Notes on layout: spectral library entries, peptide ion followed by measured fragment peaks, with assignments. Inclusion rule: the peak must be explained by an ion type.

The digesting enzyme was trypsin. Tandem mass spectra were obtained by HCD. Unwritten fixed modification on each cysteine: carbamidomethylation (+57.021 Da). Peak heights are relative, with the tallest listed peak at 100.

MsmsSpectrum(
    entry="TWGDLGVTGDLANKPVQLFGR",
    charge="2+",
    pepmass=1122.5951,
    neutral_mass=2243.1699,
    peaks={175.119: (5, "y1"), 232.140: (11, "y2"), 260.139: (13, "a2"), 288.134: (16, "b2"), 343.161: (3, "internal-GDLG"), 359.135: (6, "internal-WGD"), 379.209: (14, "y3"), 442.172: (4, "b4-H2O"), 460.183: (20, "b4"), 492.293: (12, "y4"), 545.272: (7, "a5"), 555.256: (8, "b5-H2O"), 573.267: (6, "b5"), 612.278: (14, "b6-H2O"), 620.352: (14, "y5"), 630.288: (9, "b6"), 701.362: (9, "a7"), 711.346: (12, "b7-H2O"), 719.420: (4, "y6"), 729.356: (13, "b7"), 758.418: (11, "y14++"), 799.445: (3, "y7-NH3"), 807.952: (6, "y15++"), 812.394: (6, "b8-H2O"), 816.473: (100, "y7"), 830.404: (6, "b8"), 836.463: (20, "y16++"), 893.005: (32, "y17++"), 944.568: (24, "y8"), 950.518: (7, "y18++"), 970.522: (4, "y19-NH3++"), 979.029: (29, "y19++"), 1002.453: (9, "b10"), 1041.584: (3, "y9-NH3"), 1058.611: (29, "y9"), 1072.068: (4, "y20++"), 1072.570: (7, "y20++ iso1"), 1113.588: (11, "parent-H2O++"), 1114.085: (24, "parent-NH3++"), 1129.647: (33, "y10"), 1168.563: (3, "b12-H2O"), 1242.731: (40, "y11"), 1357.758: (13, "y12"), 1397.754: (4, "y13-NH3"), 1414.779: (49, "y13"), 1428.711: (4, "b14"), 1498.805: (8, "y14-NH3"), 1515.827: (86, "y14"), 1614.894: (13, "y15"), 1654.895: (4, "y16-NH3"), 1671.916: (40, "y16"), 1785.000: (6, "y17"), 1957.050: (8, "y19")}
)
How sure: secure

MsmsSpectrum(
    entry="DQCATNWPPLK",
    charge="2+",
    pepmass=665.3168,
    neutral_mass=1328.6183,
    peaks={129.102: (21, "y1-H2O"), 130.086: (8, "y1-NH3"), 133.043: (10, "C(cam) immonium"), 147.113: (18, "y1"), 216.097: (5, "a2"), 226.082: (9, "b2-H2O"), 227.066: (13, "b2-NH3"), 244.093: (38, "b2"), 357.250: (15, "y3"), 404.124: (12, "b3"), 436.292: (9, "y4-H2O"), 454.302: (100, "y4"), 640.381: (13, "y5"), 754.424: (8, "y6"), 855.472: (33, "y7"), 859.304: (5, "b7-NH3"), 876.330: (8, "b7"), 926.509: (37, "y8"), 1086.538: (54, "y9")}
)
How sure: secure

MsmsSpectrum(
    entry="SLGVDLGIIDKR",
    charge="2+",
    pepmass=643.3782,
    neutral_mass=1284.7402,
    peaks={173.128: (62, "a2"), 175.119: (29, "y1"), 201.123: (43, "b2"), 258.145: (45, "b3"), 303.214: (65, "y2"), 531.324: (17, "y4"), 543.319: (44, "y10++"), 701.430: (81, "y6"), 814.513: (44, "y7"), 929.540: (100, "y8"), 1085.629: (78, "y10")}
)
How sure: secure

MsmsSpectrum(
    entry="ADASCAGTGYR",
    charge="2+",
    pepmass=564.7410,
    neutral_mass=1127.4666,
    peaks={133.043: (6, "C(cam) immonium"), 159.076: (22, "a2"), 175.119: (14, "y1"), 187.071: (48, "b2"), 204.080: (3, "internal-CA-CO"), 230.113: (4, "a3"), 232.075: (3, "internal-CA"), 240.098: (3, "b3-H2O"), 248.070: (9, "internal-SC"), 256.092: (5, "internal-DAS-H2O"), 258.108: (25, "b3"), 274.103: (3, "internal-DAS"), 301.096: (10, "internal-ASC-H2O"), 317.146: (3, "a4"), 319.107: (5, "internal-ASC"), 327.130: (12, "b4-H2O"), 338.182: (4, "y2"), 345.140: (9, "b4"), 383.668: (3, "y7-H2O++"), 392.673: (13, "y7++"), 395.203: (15, "y3"), 427.184: (4, "y8-H2O++"), 436.191: (5, "y8++"), 462.703: (11, "y9-H2O++"), 471.708: (2, "y9++"), 487.160: (5, "b5-H2O"), 496.251: (14, "y4"), 505.171: (2, "b5"), 535.261: (3, "y5-H2O"), 553.272: (93, "y5"), 606.301: (3, "y6-H2O"), 624.309: (100, "y6"), 767.316: (4, "y7-NH3"), 784.339: (95, "y7"), 853.361: (5, "y8-H2O"), 871.371: (89, "y8"), 924.399: (2, "y9-H2O"), 942.408: (42, "y9"), 1057.434: (6, "y10")}
)
How sure: secure

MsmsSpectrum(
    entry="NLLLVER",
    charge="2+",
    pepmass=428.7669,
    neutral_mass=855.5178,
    peaks={175.119: (26, "y1"), 185.165: (4, "internal-LV-CO"), 199.180: (10, "internal-LL-CO"), 200.139: (81, "a2"), 201.123: (7, "internal-VE-CO"), 213.160: (3, "internal-LV"), 227.175: (6, "internal-LL"), 228.134: (22, "b2"), 229.118: (4, "internal-VE"), 287.135: (6, "y2-NH3"), 304.162: (7, "y2"), 315.203: (99, "y5++"), 341.218: (11, "b3"), 386.203: (4, "y3-NH3"), 403.230: (22, "y3"), 516.314: (67, "y4"), 629.398: (100, "y5"), 742.482: (4, "y6")}
)
How sure: secure